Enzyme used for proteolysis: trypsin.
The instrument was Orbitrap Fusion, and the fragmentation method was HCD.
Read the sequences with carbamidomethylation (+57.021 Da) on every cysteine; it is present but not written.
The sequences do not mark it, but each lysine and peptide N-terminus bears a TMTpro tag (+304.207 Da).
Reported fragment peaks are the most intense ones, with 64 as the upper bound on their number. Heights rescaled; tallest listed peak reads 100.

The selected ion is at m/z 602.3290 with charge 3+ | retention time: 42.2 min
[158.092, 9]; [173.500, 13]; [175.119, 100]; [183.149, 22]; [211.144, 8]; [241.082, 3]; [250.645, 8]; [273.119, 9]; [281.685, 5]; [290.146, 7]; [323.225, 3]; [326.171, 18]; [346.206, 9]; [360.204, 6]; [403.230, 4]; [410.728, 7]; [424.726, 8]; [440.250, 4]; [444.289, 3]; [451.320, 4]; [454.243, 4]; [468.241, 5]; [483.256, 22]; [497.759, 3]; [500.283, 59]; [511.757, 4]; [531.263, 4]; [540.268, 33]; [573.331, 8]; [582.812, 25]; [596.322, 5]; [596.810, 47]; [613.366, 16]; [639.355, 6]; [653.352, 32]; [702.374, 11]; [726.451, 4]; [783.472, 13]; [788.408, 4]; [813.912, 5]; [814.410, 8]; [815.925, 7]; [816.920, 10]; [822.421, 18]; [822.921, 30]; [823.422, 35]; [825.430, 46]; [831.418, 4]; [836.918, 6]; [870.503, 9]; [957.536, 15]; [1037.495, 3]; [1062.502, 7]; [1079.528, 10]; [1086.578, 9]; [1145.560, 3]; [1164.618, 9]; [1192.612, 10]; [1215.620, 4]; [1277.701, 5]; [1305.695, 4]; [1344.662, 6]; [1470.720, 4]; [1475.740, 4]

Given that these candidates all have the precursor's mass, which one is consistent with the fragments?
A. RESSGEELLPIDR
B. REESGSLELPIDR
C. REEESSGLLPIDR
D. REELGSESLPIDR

C
b and y ions matched in the spectrum: 16 for A, 15 for B, 23 for C and 15 for D.

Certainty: high
Peak assignments:
175.119: y1
500.283: y4
596.810: b8++
540.268: b7++
653.352: b9++
483.256: y4-NH3
183.149: internal LP-CO
326.171: internal PID
613.366: y5
957.536: y9
783.472: y7
702.374: b3-NH3
1079.528: b7
1192.612: b8
1164.618: a8
158.092: y1-NH3
273.119: y2-NH3
870.503: y8
1086.578: y10
211.144: internal LP
573.331: b2-NH3
424.726: b4++
250.645: y4++
290.146: y2
1062.502: b7-NH3
1344.662: y12
360.204: b3++
1277.701: a9
596.322: prec-H2O+++
468.241: b5++
831.418: b4-NH3
1215.620: y11
726.451: y6
1305.695: b9
403.230: y3
511.757: b6++
531.263: b7-H2O++